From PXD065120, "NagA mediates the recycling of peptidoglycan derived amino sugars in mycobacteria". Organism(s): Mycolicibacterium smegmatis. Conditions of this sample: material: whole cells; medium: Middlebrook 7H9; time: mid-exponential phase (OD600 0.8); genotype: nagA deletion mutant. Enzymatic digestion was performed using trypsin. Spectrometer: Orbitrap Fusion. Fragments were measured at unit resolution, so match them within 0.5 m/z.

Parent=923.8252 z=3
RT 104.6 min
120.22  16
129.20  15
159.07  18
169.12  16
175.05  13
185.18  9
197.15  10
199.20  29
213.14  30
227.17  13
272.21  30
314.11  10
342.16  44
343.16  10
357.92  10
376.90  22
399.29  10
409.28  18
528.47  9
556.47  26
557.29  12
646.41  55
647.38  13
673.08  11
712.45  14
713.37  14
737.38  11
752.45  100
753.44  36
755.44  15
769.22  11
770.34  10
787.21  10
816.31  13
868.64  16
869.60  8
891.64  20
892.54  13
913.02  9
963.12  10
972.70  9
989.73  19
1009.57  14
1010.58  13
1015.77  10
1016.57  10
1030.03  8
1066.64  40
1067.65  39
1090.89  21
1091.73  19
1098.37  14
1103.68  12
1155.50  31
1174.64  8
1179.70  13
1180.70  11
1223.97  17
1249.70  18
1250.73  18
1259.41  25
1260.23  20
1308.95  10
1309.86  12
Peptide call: KLGVELDLFSFPDELGSGLPVFHPR, probability 99%
Mods: none
Chemical formula: C130H197N31O36
Theoretical neutral mass: 2768.4538 Da
Matched intensity: 38%
Cleavages seen: 12 of 24
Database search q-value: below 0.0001
Organism: Mycolicibacterium smegmatis
Peaks accounted for:
120.22  imm F
175.05  y1
272.21  y2
376.90  y6^2
409.28  y3
556.47  y4
557.29  y4+i
712.45  y13^2
737.38  b7-H2O
752.45  y6
753.44  y6+i
755.44  b7
868.64  b8
869.60  b8+i
1009.57  y9
1015.77  b9
1066.64  y10
1179.70  y11
1180.70  y11+i
1249.70  b11 or b23^2